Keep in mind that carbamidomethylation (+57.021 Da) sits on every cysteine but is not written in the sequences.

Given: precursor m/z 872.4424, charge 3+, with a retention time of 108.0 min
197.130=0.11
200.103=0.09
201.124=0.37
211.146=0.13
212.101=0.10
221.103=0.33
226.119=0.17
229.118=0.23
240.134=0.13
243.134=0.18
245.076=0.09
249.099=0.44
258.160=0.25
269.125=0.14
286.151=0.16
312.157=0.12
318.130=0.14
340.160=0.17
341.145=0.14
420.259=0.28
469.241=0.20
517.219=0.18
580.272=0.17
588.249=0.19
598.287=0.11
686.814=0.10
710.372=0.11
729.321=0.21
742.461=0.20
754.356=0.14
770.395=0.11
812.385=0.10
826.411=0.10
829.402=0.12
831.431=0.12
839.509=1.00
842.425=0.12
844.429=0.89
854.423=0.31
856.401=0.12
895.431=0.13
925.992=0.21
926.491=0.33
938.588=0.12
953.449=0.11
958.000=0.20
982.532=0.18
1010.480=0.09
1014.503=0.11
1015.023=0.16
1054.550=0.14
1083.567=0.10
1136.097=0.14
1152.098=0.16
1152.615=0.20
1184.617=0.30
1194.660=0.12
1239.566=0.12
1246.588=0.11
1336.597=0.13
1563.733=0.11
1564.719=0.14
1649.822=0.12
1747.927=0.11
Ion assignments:
895.431	y7
1010.480	y8 +D
958.000	y17 2+
249.099	b2 +[-17.0265]-QH
517.219	b5 +PGN
588.249	b6 +A
829.402	b9 +LGA
925.992	y17-CH4SO 2+
812.385	b9-NH3
221.103	a2
926.491	y17-CH4SO 2+ isotope
First choice: [-17.0265]-QHPGNALGAALPLRPEDM[+15.9949]TPEFVR (90%)
Molecular formula: C115H179N33O35S
Explained intensity: 19%
Protein: Phosphomethylpyrimidine synthase (thiC, Q1LS28)
Taxon: Cupriavidus metallidurans

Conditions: The sample analysed here came from Cupriavidus metallidurans CH34. Sample details: medium: Tris-buffered mineral salt medium with sodium gluconate. The protease here was trypsin. Recorded with HCD fragmentation (instrument: Orbitrap Exploris 480).